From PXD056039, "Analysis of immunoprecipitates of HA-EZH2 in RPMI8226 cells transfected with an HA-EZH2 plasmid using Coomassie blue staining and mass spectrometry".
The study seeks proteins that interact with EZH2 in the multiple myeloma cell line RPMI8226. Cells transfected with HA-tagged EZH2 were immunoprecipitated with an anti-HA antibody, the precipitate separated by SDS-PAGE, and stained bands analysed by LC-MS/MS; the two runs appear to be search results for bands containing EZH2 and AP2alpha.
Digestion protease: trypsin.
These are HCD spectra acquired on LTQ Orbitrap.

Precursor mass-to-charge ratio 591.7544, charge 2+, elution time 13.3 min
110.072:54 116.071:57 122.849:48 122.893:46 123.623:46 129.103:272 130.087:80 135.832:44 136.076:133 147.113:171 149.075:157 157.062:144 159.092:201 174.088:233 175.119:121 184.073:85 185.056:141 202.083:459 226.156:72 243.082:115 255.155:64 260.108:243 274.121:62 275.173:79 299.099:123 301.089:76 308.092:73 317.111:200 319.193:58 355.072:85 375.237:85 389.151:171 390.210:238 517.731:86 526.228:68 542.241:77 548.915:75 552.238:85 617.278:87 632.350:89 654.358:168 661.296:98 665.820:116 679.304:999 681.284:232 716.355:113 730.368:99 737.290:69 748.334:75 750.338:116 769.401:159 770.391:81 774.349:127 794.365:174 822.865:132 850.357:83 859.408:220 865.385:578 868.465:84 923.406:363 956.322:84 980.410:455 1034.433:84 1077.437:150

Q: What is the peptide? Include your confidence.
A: MQEIEEM[+15.9949]EK
Assignment confidence: firm
Alternative assignments: nothing close

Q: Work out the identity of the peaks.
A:
129.10,y1-H2O
130.09,y1-NH3
147.11,y1
243.08,b2-NH3
260.11,b2
389.15,b3
517.73,y8-NH3++
552.24,y4
617.28,y5-CH4SO
681.28,y5
730.37,y6-CH4SO
794.37,y6
859.41,y7-CH4SO
923.41,y7
1034.43,y8-NH3

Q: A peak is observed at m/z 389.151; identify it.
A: m/z: 389.151 | Ion: b3 | Description: the first 3 residues (MQE), charge 1+

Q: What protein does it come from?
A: SRSF protein kinase 1 (SRPK1, Q96SB4), residues 286 to 294.